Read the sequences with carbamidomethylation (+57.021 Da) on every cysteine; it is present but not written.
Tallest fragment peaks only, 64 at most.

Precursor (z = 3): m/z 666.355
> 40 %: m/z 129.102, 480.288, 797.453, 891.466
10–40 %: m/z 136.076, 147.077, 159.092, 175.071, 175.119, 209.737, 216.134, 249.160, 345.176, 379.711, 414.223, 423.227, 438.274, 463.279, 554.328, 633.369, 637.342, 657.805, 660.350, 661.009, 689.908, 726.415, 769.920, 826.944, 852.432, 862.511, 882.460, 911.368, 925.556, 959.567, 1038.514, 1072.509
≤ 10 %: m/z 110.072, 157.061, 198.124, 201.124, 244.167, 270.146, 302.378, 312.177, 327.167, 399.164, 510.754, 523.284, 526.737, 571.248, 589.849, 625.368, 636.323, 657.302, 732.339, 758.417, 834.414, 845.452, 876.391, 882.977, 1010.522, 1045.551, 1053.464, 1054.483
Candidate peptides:
* SKENCISGPVKATAPVGGPK, probability 0.99
Mods: only the fixed ones; Chemical formula: C85H145N25O28S; Bonds covered: 14 of 19; Observed mass: 1996.043 Da
Labelled peaks: 244.167 (y2+), 554.328 (y6+), 625.368 (y7+), 726.415 (y8+), 797.453 (y9+), 925.556 (y10+), 463.279 (y10++), 589.849 (y13++), 633.369 (y14++), 689.908 (y15++), 769.920 (y16++), 826.944 (y17++), 891.466 (y18++), 637.342 (y19+++), 216.134 (b2+), 345.176 (b3+), 732.339 (b6+), 876.391 (b8+), 1072.509 (b10+), 636.323 (b12++), 129.102 (y1-H2O+), 882.460 (y18-H2O++), 198.124 (b2-H2O+), 327.167 (b3-H2O+), 660.350 (precursor-H2O+++), 201.124 (internal IS), 270.146 (internal TAP)

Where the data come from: The origin of the sample is Homo sapiens. Sample details: material: cultured breast cancer cells. The proteins had been digested by trypsin. The fragmentation method was HCD.